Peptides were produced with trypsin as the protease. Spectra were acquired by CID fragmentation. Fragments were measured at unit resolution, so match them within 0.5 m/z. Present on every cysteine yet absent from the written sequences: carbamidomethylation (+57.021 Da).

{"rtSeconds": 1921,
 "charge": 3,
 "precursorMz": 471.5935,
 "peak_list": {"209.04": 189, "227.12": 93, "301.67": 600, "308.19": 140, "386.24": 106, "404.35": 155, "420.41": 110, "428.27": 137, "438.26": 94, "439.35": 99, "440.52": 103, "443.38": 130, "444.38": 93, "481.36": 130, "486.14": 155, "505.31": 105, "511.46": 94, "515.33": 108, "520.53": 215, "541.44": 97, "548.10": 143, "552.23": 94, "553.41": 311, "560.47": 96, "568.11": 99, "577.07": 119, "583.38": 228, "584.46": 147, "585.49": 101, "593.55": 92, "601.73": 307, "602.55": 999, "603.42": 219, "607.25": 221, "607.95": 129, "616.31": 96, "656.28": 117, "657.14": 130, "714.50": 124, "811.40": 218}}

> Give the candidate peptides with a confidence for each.
  AHVFQIDPTTKR: 0.99

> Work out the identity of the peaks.
404.35: y3
505.31: y4
602.55: y5
301.67: y5 2+
553.41: y9 2+
308.19: b3
583.38: b5
811.40: b7
603.42: y5 M+1

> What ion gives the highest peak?
The ion observed at m/z 602.55 is y5. It represents the last 5 residues (PTTKR), charge 1+.